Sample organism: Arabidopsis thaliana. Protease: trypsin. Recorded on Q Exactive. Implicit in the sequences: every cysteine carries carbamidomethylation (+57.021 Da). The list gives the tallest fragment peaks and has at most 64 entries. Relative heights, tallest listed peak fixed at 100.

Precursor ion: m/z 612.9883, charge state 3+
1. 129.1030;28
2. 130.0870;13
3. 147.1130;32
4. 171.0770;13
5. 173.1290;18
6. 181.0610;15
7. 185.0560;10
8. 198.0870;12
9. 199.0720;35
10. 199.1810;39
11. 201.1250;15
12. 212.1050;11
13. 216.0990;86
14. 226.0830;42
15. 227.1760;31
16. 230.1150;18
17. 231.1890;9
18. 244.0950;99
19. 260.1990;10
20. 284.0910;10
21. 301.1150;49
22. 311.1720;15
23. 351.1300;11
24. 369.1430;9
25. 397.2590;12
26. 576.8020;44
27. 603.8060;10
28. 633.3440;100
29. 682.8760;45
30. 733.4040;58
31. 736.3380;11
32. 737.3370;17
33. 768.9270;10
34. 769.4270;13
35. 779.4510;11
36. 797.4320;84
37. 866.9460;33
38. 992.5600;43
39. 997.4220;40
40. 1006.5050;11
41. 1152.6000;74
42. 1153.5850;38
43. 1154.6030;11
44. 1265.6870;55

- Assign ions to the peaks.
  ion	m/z
y1-H2O	129.1030
y1-NH3	130.0870
y1	147.1130
internal TV-CO	173.1290
internal TV	201.1250
internal GAT-H2O	212.1050
a2	216.0990
b2-H2O	226.0830
internal GAT	230.1150
b2	244.0950
y2	260.1990
b3-NH3	284.0910
b3	301.1150
y3	397.2590
y10++	576.8020
y11++	633.3440
y12++	682.8760
y13++	733.4040
y14++	768.9270
y14++ isotope	769.4270
y6	779.4510
y15++	797.4320
y9	992.5600
y10	1152.6000
y11	1265.6870

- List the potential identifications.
  1) NEGATVLCGGVRPEHLK 99%

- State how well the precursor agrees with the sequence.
  Calc. m/z 612.9843, error +6.4 ppm.

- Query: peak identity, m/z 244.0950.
  The annotation at m/z 244.0950 is b2, which stands for the first 2 residues (NE), charge 1+.

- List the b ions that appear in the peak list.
  b2 and b3.

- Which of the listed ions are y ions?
  y1, y2, y3, y6, y9, y10, y11, y12, y13, y14 and y15.